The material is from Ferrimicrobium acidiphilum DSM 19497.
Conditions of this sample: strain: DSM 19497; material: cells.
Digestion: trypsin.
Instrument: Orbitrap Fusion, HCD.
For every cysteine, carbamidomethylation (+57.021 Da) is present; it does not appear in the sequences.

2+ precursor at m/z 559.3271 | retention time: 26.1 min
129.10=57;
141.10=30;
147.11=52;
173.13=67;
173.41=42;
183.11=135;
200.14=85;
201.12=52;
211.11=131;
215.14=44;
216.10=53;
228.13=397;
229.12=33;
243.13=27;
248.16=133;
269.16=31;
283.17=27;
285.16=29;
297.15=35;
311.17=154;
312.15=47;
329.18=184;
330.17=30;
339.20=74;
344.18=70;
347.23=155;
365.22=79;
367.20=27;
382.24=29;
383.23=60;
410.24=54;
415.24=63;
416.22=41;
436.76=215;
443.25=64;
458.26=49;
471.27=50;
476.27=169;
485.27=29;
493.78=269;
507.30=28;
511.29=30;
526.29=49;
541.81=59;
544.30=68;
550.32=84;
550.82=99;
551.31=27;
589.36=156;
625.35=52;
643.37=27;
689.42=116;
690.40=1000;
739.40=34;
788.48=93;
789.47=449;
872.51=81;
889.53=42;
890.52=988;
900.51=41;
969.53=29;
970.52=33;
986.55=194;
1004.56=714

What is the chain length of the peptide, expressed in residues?
A total of 10 residues.

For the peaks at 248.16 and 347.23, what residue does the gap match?
Difference 99.07, in line with valine (V) (residue mass 99.07).

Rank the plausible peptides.
1. INTVTIQ[Deamidated]VTK | confident

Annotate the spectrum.
129.10 [y1-18] | 147.11 [y1] | 173.13 [int TV-28] | 183.11 [int TV-18] | 200.14 [a2] | 201.12 [int TV] | 211.11 [b2-17] | 215.14 [int TI] | 216.10 [int NT] | 228.13 [b2] | 229.12 [int Q[Deamidated]V] | 243.13 [int IQ[Deamidated]] | 248.16 [y2] | 311.17 [b3-18] | 312.15 [b3-17] | 329.18 [b3] | 344.18 [int TIQ[Deamidated]] | 347.23 [y3] | 410.24 [b4-18] | 436.76 [y8-18(2+)] | 443.25 [int VTIQ[Deamidated]] | 458.26 [y4-18] | 476.27 [y4] | 493.78 [y9-18(2+)] | 511.29 [b5-18] | 550.32 [prec-18(2+)] | 550.82 [prec-18(2+) iso1] | 589.36 [y5] | 625.35 [b6-17] | 690.40 [y6] | 789.47 [y7] | 872.51 [y8-18] | 890.52 [y8] | 986.55 [y9-18] | 1004.56 [y9]

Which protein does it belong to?
Peptidyl-prolyl cis-trans isomerase (cypB, A0A0D8FTG1), residues 255 to 264.